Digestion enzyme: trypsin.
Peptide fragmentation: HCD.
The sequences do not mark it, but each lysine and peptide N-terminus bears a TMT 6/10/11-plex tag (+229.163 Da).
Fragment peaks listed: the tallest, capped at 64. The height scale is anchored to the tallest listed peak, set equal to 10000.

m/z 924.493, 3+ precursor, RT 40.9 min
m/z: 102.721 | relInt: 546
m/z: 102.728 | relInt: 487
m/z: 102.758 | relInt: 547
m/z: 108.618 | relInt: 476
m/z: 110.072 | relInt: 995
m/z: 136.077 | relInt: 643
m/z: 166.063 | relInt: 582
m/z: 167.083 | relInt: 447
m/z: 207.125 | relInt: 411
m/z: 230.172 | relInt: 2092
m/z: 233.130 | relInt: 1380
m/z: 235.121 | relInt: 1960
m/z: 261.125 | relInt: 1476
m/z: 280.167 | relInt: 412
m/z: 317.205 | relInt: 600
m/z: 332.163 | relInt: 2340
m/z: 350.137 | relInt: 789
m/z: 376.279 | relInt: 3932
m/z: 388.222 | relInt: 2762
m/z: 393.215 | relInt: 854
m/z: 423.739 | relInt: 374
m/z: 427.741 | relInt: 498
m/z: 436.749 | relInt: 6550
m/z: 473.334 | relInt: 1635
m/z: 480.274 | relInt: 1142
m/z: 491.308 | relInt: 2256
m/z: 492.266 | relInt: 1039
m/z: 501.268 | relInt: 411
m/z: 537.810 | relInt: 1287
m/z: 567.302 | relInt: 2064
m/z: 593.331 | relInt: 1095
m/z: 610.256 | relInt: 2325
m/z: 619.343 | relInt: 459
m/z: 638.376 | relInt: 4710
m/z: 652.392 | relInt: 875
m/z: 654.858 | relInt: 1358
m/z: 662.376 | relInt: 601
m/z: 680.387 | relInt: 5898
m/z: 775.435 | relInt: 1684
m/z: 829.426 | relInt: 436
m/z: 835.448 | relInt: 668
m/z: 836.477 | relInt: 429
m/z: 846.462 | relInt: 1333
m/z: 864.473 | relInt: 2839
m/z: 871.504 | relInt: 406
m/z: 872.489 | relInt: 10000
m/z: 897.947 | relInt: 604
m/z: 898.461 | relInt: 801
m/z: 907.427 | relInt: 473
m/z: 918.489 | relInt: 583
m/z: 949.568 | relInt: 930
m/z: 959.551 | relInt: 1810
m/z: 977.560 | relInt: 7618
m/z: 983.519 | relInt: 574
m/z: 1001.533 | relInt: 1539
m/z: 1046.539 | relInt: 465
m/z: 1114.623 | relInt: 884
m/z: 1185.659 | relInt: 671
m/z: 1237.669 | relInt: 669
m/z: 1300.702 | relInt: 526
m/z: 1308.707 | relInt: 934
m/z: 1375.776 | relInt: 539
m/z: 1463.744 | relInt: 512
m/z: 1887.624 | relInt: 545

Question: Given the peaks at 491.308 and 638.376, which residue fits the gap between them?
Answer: The gap is 147.068, which matches phenylalanine (F), residue mass 147.068.

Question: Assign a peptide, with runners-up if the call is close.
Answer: SYSLPSLPYAYDALEPHFDK
Est. probability: 0.99

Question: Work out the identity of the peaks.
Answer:
- y5, 872.489
- b7, 977.560
- y5++, 436.749
- b4, 680.387
- y3, 638.376
- y1, 376.279
- b6, 864.473
- y4++, 388.222
- internal-PYA, 332.163
- internal-PYAYD, 610.256
- y2, 491.308
- intact tag, 230.172
- b3, 567.302
- internal-PH, 235.121
- b7-H2O, 959.551
- y4, 775.435
- y6, 1001.533
- internal-PY, 261.125
- internal-PY-CO, 233.130
- b6-H2O, 846.462
- b2, 480.274
- y8++, 593.331
- y6-H2O++, 492.266
- immonium H, 110.072
- b10, 1308.707
- a7, 949.568
- y7, 1114.623
- a4, 652.392
- internal-AYD, 350.137
- y8, 1185.659
- b9, 1237.669
- immonium Y, 136.077
- y13++, 897.947
- b4-H2O, 662.376
- b1, 317.205
- precursor-H2O+++, 918.489
- y6-H2O, 983.519
- y10, 1463.744
- y5-H2O++, 427.741
- y16++, 1046.539
- a6, 836.477
- internal-PH-CO, 207.125
- y6++, 501.268

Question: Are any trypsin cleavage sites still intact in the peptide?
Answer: The peptide contains none.

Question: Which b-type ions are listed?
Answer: b1, b2, b3, b4, b6, b7, b9 and b10.

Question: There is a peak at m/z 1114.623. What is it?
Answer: Peak m/z 1114.623 -> y7: the last 7 residues (LEPHFDK), charge 1+.

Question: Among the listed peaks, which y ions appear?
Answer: y1, y2, y3, y4, y5, y6, y7, y8, y10, y13 and y16.